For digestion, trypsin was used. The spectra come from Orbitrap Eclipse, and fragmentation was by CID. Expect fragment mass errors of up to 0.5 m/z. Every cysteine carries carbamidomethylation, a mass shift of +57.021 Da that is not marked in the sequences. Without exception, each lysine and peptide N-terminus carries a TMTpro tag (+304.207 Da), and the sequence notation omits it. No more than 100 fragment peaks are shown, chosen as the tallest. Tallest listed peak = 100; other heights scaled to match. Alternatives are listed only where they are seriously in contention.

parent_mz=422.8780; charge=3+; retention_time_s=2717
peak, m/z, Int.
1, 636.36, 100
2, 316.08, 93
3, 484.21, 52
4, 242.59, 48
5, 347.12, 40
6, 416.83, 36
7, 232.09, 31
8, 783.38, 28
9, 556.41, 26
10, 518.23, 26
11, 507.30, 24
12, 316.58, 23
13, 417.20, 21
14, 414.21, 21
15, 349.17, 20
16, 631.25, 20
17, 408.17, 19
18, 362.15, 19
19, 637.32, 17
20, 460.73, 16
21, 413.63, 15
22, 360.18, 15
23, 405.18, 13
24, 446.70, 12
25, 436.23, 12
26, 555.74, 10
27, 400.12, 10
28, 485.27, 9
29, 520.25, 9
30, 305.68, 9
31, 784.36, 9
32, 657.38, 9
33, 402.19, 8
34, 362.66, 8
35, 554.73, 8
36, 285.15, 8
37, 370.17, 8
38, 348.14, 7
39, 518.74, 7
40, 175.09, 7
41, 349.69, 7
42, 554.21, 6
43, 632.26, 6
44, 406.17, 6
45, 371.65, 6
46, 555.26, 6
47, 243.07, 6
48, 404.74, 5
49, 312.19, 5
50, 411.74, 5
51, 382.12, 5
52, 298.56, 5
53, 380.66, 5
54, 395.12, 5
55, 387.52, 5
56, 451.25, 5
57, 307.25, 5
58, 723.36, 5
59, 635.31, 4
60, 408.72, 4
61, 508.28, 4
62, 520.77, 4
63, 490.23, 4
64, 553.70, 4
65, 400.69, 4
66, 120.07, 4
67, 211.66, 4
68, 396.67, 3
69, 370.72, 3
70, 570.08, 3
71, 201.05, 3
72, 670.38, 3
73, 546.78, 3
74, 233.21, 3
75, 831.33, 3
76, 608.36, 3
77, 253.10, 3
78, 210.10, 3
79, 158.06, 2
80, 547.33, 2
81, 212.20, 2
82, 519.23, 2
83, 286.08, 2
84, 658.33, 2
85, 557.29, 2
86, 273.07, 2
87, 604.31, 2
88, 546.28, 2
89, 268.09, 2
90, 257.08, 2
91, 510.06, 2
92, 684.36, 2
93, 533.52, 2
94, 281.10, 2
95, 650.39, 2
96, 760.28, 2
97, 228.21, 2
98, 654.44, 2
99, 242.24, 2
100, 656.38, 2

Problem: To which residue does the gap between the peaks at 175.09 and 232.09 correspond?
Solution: The gap comes to 57.00. The residue that fits is glycine (G), residue mass 57.02.

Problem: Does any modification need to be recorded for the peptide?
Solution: Nope.

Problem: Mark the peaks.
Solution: 175.09 is y1 +R, 232.09 is y2 +G, 347.12 is y3 +D, 484.21 is y4 +H, 242.59 is y4²⁺, 631.25 is y5 +F, 316.08 is y5²⁺, 760.28 is y6 +E, 380.66 is y6²⁺, 831.33 is y7 +A, 436.23 is b1 +M, 507.30 is b2 +A, 636.36 is b3 +E, 783.38 is b4 +F, 460.73 is b5²⁺ +H, 518.23 is b6²⁺ +D, 546.78 is b7²⁺ +G, 158.06 is y1-NH3, 608.36 is a3, 417.20 is precursor-H2O³⁺, 120.07 is immonium F, 485.27 is y4+i, 508.28 is b2+i, 632.26 is y5+i, 637.32 is b3+i, 784.36 is b4+i

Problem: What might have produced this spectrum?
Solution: MAEFHDGR
Est. probability: 0.99
Other possibilities: none close

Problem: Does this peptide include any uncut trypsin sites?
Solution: There are none.

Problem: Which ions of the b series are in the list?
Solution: b1, b2, b3, b4, b5, b6 and b7.

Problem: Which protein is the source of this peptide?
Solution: Flagellar hook-length control protein FliK (KY5_7610, A0A291QM47), residues 133 to 140.